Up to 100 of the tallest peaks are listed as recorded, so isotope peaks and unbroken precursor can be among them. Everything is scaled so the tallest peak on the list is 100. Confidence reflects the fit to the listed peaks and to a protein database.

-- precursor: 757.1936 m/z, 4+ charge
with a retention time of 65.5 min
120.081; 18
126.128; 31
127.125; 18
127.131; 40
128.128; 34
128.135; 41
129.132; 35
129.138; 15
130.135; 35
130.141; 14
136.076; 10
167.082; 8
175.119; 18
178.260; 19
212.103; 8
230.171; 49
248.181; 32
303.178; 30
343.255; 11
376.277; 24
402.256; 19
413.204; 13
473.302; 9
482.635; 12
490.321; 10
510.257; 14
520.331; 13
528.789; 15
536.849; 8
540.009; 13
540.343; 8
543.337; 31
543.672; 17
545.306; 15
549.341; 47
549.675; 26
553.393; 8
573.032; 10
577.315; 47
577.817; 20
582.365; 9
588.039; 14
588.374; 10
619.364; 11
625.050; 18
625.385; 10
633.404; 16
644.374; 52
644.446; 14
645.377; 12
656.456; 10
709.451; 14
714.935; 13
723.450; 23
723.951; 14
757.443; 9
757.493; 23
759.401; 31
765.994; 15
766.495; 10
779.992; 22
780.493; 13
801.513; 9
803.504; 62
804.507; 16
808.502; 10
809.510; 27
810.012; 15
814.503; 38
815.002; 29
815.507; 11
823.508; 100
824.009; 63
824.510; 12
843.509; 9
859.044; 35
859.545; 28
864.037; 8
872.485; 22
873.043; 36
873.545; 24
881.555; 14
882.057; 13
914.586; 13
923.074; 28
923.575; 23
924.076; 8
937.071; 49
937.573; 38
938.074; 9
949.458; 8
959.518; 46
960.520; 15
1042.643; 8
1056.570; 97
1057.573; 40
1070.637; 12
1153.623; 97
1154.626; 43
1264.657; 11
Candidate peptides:
#1 [TMT6plex]-K[TMT6plex]TDLRPIYISVQPPSLDVLEQR - 99%
Formula: C131[13C]8H231N33[15N]2O39
Error: +2.5 ppm
Explained intensity: 74%
Bonds covered: 15 of 21
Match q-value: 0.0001
Observed mass: 3024.745 Da
Residues the ladder does not order: K1-D3, L4-R5, P6-Y8, L19-E20
Peak identities: reporter ion 126.128 | reporter ion 127.125 | reporter ion 127.131 | reporter ion 128.128 | reporter ion 128.135 | reporter ion 129.132 | reporter ion 129.138 | reporter ion 130.135 | reporter ion 130.141 | imm Y 136.076 | y1 175.119 | cleaved tag 230.171 | y2 303.178 | b3 2+ 402.256 | internal-PSLD 413.204 | b8 3+ 482.635 | internal-PPSLD 510.257 | b9 3+ 520.331 | y9 2+ 528.789 | b5 2+ 536.849 | y4 545.306 | b10 3+ 549.341 | b10 3+ isotope 549.675 | y10 2+ 577.315 | y10 2+ isotope 577.817 | b11 3+ 582.365 | b12 3+ 625.050 | b12 3+ isotope 625.385 | b7-NH3 2+ 633.404 | y5 644.374 | y5 isotope 645.377 | b8-NH3 2+ 714.935 | b8 2+ 723.450 | b8 2+ isotope 723.951 | y6 759.401 | b9 2+ 779.992 | b9 2+ isotope 780.493 | b3 803.504 | b3 isotope 804.507 | b10-H2O 2+ 814.503 | b10-H2O 2+ isotope 815.002 | b10-H2O 2+ 2nd isotope 815.507 | b10 2+ 823.508 | b10 2+ isotope 824.009 | b10 2+ 2nd isotope 824.510 | b11-H2O 2+ 864.037 | y7 872.485 | b11 2+ 873.043 | b11 2+ isotope 873.545 | b12 2+ 937.071 | b12 2+ isotope 937.573 | b12 2+ 2nd isotope 938.074 | y8 959.518 | y8 isotope 960.520 | y9 1056.570 | y9 isotope 1057.573 | y10 1153.623 | y10 isotope 1154.626 | y11-NH3 1264.657

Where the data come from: Organism of origin: Cricetulus griseus. enzyme=trypsin. MS/MS on Orbitrap Fusion Lumos, fragmentation by HCD.